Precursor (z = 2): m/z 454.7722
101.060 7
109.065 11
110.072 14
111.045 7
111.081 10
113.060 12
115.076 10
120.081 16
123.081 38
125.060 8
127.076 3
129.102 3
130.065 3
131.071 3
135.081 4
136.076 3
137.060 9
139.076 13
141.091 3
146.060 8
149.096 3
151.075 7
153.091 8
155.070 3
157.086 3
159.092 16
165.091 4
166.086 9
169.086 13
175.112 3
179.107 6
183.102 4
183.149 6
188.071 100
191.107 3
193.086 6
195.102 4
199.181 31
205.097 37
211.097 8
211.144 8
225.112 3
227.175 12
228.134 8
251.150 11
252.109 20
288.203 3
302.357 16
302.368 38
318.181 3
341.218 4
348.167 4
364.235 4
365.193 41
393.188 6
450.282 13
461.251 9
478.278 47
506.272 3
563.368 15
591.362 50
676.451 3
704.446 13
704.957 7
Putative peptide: ILNHLLW, high
Mods: none
Mass error: +2.1 ppm
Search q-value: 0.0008
Protein: NADH-quinone oxidoreductase subunit D (nuoD, Q5ZRU1)
Order taken from the database: none
Annotated peaks:
110.072  Imm-H
159.092  Imm-W
199.181  a2
205.097  y1
227.175  b2
318.181  y2
341.218  b3
364.235  internal-HLL
365.193  internal-LNH
450.282  a4
461.251  b4-17
478.278  b4
563.368  a5
591.362  b5
676.451  a6
704.446  b6

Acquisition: The biological source of the sample is Legionella pneumophila. The study asks how transmembrane-domain effectors of Legionella pneumophila are secreted by the type IVb (Dot/Icm) secretion system. Bacterial crude membranes were separated on a sucrose density gradient into 12 fractions, and fractions were analysed by in-gel digestion and LC-MS/MS to profile effector localisation. Some inner membrane samples were urea-extracted before analysis. For digestion, trypsin was used. Run on Q Exactive, fragmented with HCD.